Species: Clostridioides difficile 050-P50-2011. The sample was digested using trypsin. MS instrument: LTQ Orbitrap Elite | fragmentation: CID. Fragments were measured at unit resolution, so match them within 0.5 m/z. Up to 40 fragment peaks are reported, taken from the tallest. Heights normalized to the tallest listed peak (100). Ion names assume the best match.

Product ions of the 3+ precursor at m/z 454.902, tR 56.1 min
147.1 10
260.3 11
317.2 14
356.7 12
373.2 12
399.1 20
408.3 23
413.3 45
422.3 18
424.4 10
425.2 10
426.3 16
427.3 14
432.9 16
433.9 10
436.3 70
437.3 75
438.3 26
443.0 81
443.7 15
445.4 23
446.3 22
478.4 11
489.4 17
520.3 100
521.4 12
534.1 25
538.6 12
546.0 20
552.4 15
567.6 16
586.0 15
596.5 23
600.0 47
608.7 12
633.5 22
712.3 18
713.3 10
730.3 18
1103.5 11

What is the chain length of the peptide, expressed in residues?
It has 12 residues.

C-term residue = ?
That is lysine (K).

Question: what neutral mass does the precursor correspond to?
The value is 1361.684 Da, the product of (m/z − 1.00728) and 3.

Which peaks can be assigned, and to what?
y1 +K 147.1 | y2 +I 260.3 | y3 +L 373.2 | y4 +M[Oxidation] 520.3 | y5 +I 633.5 | y5²⁺ 317.2 | y8²⁺ +DND 489.4 | y9²⁺ +L 546.0 | y10²⁺ +T 596.5 | b7 730.3 | b8²⁺ +I 422.3 | b10 +M[Oxidation]L 1103.5 | b10²⁺ 552.4 | b11²⁺ +I 608.7 | b7-H2O 712.3 | b7-H2O²⁺ 356.7 | b8-H2O²⁺ 413.3 | b11-H2O²⁺ 600.0 | y4 isotope 521.4 | b7-H2O isotope 713.3

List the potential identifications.
GNTLDNDIM[Oxidation]LIK 99%

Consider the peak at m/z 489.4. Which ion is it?
The ion observed at m/z 489.4 is y8²⁺. It represents the last 8 residues (DNDIMLIK), charge 2+.